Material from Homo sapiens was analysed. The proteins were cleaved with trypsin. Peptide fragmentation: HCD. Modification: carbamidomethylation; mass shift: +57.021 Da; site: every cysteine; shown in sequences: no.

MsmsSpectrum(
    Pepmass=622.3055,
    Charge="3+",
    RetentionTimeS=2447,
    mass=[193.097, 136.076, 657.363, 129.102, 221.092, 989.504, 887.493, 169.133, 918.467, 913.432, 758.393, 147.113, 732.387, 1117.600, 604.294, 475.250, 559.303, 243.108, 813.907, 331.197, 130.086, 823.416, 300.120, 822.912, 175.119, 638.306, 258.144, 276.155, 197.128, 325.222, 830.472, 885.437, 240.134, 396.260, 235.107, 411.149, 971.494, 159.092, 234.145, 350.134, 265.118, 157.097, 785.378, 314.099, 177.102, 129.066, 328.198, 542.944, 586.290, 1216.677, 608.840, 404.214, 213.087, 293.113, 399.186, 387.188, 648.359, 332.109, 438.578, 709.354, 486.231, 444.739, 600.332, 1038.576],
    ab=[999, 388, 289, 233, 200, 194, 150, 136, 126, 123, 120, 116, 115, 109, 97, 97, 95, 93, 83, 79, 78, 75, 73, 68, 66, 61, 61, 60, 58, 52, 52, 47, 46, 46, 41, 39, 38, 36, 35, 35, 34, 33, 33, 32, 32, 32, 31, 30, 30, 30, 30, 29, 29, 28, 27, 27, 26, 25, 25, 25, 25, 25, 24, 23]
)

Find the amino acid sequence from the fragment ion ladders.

The precursor appears at m/z 622.3055 with charge 3+; its neutral mass is 1863.895 Da.

Series: y; read from: C-terminus; start: water plus a proton (19.018):
y1 147.113: +128.095 = K
y2 276.155: +129.042 = E
y3 404.214: +128.059 = Q
y4 475.250: +71.036 = A
y5 604.294: +129.044 = E
y6 732.387: +128.093 = K
y7 918.467: +186.080 = W
y8 989.504: +71.037 = A
y9 1117.600: +128.096 = K
y10 1216.677: +99.077 = V
Remainder from the last y ion to MH+: 648.22 = an unresolved gap

b-ion ladder, read starting at the N-terminus, from a single proton (1.007):
b2 221.092: +220.085 = perhaps G + Y (order unknown)
b3 350.134: +129.042 = E

b 350.134 plus y 1216.677 differs from the neutral mass plus two protons by 299.10 = an unresolved gap

That gives <220.085>E<299.10>VKAWKEAQEK; these steps do not settle the rest.

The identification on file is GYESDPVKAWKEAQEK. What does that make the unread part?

Gap 220.085 -> GY (220.085)
Gap 299.10 -> SDP (299.112)
Calculated mass 1863.900 Da; observed 1863.895 Da.

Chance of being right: 0.99
Peaks accounted for: 147.113: y1 | 276.155: y2 | 404.214: y3 | 475.250: y4 | 604.294: y5 | 732.387: y6 | 918.467: y7 | 989.504: y8 | 1117.600: y9 | 559.303: y9++ | 1216.677: y10 | 608.840: y10++ | 657.363: y11++ | 758.393: y13++ | 822.912: y14++ | 221.092: b2 | 350.134: b3 | 129.102: y1-H2O | 130.086: y1-NH3 | 258.144: y2-H2O | 387.188: y3-NH3 | 971.494: y8-H2O | 648.359: y11-H2O++ | 813.907: y14-H2O++ | 193.097: a2 | 169.133: internal PV-CO | 197.128: internal PV | 213.087: internal DP | 265.118: internal YE-CO | 293.113: internal YE | 300.120: internal SDP | 314.099: internal ESD-H2O | 325.222: internal PVK | 332.109: internal ESD | 396.260: internal PVKA | 399.186: internal SDPV | 136.076: immonium Y | 159.092: immonium W | 823.416: y14++ isotope